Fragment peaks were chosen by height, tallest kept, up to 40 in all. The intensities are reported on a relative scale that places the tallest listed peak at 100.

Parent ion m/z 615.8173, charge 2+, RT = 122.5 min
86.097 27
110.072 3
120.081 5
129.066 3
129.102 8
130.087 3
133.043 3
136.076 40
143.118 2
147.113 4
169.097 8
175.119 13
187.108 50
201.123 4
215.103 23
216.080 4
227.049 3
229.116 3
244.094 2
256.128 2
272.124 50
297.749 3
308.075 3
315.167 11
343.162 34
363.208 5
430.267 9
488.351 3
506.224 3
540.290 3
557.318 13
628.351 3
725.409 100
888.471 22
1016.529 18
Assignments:
175.119,y1
557.318,y4
628.351,y5
725.409,y6
363.208,y6^2+
888.471,y7
1016.529,y9
215.103,b2
272.124,b3
343.162,b4
506.224,b5
540.290,y4-17
187.108,a2
315.167,a4
129.066,internal GA
169.097,internal PA
136.076,Y immonium
Top candidate: DVGAYPAPWVR
Posterior probability: 99%
Lower-ranked matches: n/a
Molecular formula: C58H83N15O15
Precursor mass error: +0.6 ppm
Matched intensity: 81%
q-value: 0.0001
Residues whose order the peaks leave open: D1-V2, P8-V10

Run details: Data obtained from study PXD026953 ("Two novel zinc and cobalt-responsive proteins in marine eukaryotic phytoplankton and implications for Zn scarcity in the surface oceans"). Sample details: organism: Thalassiosira pseudonana; strain: CCMP1335; material: whole cells; treatment: zinc added (no cobalt); time: log phase; medium: EDTA-buffered trace metal seawater medium. The digest was prepared with trypsin. Spectra were acquired on Q Exactive.